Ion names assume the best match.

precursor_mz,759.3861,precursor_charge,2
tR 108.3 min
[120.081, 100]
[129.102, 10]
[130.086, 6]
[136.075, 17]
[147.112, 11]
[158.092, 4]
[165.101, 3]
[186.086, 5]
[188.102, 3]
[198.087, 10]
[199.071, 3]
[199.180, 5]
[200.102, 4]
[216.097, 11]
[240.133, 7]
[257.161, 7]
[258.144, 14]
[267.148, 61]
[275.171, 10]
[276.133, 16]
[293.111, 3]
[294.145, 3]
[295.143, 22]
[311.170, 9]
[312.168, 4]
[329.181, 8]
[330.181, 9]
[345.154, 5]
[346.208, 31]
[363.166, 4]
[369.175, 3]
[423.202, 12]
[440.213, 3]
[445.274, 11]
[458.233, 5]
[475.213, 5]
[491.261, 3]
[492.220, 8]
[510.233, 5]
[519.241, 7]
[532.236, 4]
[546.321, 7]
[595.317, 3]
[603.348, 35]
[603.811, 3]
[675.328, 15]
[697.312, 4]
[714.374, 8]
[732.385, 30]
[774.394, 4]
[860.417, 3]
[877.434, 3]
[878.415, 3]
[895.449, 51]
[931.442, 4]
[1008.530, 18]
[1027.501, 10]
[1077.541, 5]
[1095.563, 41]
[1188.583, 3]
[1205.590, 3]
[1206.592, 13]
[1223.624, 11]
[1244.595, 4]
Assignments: 120.081 (imm(F)), 129.102 (y1-H2O), 130.086 (y1-NH3), 136.075 (imm(Y)), 147.112 (y1), 188.102 (internal-QS-CO), 198.087 (internal-QS-H2O), 200.102 (internal-AQ), 216.097 (internal-QS), 257.161 (y2-H2O), 258.144 (y2-NH3), 267.148 (a2), 275.171 (y2), 276.133 (internal-FQ), 293.111 (internal-YE), 295.143 (b2), 329.181 (y3-NH3), 345.154 (internal-FQS-H2O), 346.208 (y3), 363.166 (internal-FQS), 423.202 (b3), 445.274 (y4), 492.220 (b4-H2O), 510.233 (b4), 546.321 (y5), 603.348 (y6), 714.374 (y7-H2O), 732.385 (y7), 877.434 (y8-H2O), 878.415 (y8-NH3), 895.449 (y8), 1008.530 (y9), 1077.541 (y10-H2O), 1095.563 (y10), 1206.592 (y11-NH3), 1223.624 (y11)
Possible peptides:
1. FFQSLYEGTVAQK, near certain, 99%
PTMs: none | Elemental formula: C71H104N16O21 | Intensity explained: 81% | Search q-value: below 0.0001 | Source protein: Mitofusin FZO1 (FZO1, P38297) | Taxon: Saccharomyces cerevisiae | Precursor neutral mass: 1516.758 Da | Order not fixed by the main ion series: none

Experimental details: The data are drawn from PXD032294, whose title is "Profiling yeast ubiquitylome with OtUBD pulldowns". This sample is of Saccharomyces cerevisiae origin. Sample conditions: material: whole cell lysate, affinity pulldown eluate; medium: YPD; time: mid-exponential phase. The digestion used trypsin. Acquisition was done on Q Exactive.